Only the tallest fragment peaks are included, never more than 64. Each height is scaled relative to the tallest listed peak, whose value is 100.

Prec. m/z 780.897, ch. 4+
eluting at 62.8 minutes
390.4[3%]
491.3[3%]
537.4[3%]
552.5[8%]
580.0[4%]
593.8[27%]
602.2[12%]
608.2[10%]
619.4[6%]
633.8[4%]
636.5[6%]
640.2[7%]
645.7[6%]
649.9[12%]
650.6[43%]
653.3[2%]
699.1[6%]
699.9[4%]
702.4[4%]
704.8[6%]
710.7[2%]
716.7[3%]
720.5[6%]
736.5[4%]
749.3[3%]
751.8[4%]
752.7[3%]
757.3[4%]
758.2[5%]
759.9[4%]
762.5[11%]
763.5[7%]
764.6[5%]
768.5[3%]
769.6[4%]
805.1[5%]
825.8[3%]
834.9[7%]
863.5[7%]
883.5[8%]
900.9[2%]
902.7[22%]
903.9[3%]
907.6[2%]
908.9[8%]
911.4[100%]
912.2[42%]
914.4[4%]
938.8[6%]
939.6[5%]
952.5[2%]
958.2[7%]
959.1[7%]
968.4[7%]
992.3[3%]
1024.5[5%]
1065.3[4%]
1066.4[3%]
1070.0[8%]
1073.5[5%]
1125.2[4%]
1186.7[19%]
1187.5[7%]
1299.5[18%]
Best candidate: AAVDKFDYYIIPVLNPDGFVYTQTTNR (prob. 99%)
PTMs: none; Matched intensity: 50%; Cleavages seen: 8 of 26; Order not fixed by the main ion series: A1-Y9, P12-F19, T25-R27
Fragment assignments: y(3) at 390.4, y(4) at 491.3, y(5) at 619.4, y(6) at 720.5, y(7) at 883.5, y(16)(2+) at 911.4, b(9) at 1073.5, b(11) at 1299.5, b(11)(2+) at 650.6, b(19)(2+) at 1070.0, y(5)-17 at 602.2, y(6)-18 at 702.4, y(16)-18(2+) at 902.7, b(10)(2+) or y(10)(2+) at 593.8, y(10) or b(10) at 1186.7

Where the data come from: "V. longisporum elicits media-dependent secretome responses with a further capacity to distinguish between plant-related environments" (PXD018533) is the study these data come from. Derived from Verticillium longisporum. Recorded for this sample: strain: Vl43; material: culture supernatant (exoproteome); medium: simulated xylem medium; time: 4 days in test medium after 4 days pre-culture. Protein digestion was performed with trypsin. Fragmentation: CID; instrument: LTQ Orbitrap Velos. Low-resolution MS/MS; allow 0.5 m/z on fragment masses.